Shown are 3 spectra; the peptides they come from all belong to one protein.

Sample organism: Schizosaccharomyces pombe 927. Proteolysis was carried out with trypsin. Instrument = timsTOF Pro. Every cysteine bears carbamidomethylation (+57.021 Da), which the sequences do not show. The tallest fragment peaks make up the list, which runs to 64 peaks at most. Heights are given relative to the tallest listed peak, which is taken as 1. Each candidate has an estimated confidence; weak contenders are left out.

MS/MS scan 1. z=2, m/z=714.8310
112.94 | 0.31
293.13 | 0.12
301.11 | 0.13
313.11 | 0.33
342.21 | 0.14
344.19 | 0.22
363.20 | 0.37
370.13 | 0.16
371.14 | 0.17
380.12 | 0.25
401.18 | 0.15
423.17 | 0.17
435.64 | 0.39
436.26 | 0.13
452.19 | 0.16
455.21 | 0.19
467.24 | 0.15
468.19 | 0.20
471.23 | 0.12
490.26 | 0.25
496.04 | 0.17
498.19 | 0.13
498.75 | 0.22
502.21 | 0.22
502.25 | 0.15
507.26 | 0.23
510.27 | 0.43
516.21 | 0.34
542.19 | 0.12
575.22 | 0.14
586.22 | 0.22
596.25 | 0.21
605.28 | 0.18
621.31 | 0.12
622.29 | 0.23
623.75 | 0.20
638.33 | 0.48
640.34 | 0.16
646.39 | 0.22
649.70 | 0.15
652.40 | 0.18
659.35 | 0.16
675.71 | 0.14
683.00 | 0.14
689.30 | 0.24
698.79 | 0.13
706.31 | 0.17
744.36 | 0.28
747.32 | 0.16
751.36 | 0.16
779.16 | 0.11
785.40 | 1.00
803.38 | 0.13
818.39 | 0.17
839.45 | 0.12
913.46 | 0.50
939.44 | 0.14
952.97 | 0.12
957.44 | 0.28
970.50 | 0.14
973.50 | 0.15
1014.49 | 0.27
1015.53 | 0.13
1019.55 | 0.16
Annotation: 363.20 (y3 +TSR) | 510.27 (y4 +F) | 638.33 (y5 +Q) | 785.40 (y6 +F) | 913.46 (y7 +Q) | 1014.49 (y8 +T) | 516.21 (b5) | 621.31 (y5-NH3) | 498.75 (y8-H2O²⁺) | 498.19 (b5-H2O) | 706.31 (precursor-NH3²⁺) | 401.18 (internal ANNT)
Candidate: DANNTQFQFTSR, 99%

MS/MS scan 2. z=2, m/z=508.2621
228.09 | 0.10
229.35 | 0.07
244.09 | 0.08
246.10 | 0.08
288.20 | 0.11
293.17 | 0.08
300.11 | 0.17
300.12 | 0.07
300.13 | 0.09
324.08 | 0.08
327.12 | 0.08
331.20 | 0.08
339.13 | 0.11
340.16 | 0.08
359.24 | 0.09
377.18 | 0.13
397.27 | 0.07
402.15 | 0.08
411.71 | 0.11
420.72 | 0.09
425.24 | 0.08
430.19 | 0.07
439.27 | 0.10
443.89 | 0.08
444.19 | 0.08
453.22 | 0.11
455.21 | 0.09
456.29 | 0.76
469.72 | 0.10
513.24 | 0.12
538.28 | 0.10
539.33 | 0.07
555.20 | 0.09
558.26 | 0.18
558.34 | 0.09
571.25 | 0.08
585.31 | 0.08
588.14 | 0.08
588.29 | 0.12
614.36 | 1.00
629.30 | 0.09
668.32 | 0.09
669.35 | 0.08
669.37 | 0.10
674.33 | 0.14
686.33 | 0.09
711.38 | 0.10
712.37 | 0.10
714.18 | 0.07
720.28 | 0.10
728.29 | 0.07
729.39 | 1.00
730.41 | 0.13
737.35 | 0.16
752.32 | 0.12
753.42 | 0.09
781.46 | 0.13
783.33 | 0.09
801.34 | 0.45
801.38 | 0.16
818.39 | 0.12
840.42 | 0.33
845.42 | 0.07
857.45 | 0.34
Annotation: 359.24 (y3 +ALR) | 456.29 (y4 +P) | 614.36 (y6 +GT) | 729.39 (y7 +D) | 857.45 (y8 +Q) | 439.27 (y4-NH3) | 539.33 (y5-H2O) | 711.38 (y7-H2O) | 840.42 (y8-NH3) | 420.72 (y8-NH3²⁺)
Candidate: ASQDGTPALR, 99%

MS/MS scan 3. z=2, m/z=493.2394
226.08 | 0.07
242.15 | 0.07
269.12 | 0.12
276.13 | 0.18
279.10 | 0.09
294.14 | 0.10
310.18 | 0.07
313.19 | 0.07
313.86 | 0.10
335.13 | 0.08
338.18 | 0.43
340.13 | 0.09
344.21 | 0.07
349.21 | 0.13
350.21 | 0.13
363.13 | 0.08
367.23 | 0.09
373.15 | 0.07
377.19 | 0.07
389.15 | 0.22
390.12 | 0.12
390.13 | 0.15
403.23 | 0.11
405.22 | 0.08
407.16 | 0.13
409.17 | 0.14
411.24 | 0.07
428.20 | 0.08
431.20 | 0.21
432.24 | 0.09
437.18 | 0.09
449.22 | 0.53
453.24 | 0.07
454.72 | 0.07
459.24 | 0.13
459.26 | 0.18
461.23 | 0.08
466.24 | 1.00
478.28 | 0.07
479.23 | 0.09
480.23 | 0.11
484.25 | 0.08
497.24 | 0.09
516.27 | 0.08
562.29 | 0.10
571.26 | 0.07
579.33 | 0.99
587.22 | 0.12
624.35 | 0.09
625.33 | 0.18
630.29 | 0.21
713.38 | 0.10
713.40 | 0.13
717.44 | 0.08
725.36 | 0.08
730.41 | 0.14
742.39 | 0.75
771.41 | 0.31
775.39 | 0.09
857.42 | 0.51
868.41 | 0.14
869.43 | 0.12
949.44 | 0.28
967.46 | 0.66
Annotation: 338.18 (y2 +YR) | 466.24 (y3 +Q) | 579.33 (y4 +L) | 742.39 (y5 +Y) | 857.42 (y6 +D) | 407.16 (b3 +QDY) | 449.22 (y3-NH3) | 562.29 (y4-NH3) | 725.36 (y5-NH3) | 226.08 (b2-H2O) | 389.15 (b3-H2O) | 390.13 (b3-NH3) | 630.29 (b5-H2O) | 242.15 (internal LQ) | 279.10 (internal DY)
Candidate: QDYLQYR, 99%

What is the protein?
Alpha-glucosidase (agl1, Q9C0Y4).

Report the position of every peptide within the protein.
DANNTQFQFTSR (114-125), QDYLQYR (274-280), ASQDGTPALR (746-755).

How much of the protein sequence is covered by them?
Of 969 residues, they cover 29 (3%).